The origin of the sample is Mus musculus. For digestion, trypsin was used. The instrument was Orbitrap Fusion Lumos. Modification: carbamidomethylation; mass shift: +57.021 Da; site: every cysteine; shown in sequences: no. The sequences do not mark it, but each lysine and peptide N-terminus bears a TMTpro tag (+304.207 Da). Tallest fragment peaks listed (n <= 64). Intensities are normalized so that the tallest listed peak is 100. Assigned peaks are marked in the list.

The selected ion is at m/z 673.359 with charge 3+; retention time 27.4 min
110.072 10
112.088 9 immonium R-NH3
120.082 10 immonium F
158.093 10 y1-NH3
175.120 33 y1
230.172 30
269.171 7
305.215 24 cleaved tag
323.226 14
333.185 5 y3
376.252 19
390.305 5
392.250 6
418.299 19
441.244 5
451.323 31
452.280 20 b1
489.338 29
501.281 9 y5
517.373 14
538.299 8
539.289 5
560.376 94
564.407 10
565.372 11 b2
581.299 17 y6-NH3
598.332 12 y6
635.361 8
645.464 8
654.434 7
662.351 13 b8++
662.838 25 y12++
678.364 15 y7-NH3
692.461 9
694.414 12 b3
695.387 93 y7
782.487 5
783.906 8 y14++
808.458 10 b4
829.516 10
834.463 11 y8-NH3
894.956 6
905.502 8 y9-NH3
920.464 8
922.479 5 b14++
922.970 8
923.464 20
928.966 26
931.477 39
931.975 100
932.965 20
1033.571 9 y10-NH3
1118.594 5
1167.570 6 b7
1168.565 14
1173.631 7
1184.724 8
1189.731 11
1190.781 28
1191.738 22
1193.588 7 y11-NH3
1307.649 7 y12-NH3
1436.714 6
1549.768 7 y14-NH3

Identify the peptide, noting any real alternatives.
* FLENCQARPPPAGTR (firm)

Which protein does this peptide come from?
SH3 and multiple ankyrin repeat domains protein 1 (Shank1, D3YZU1), residues 1500 to 1514.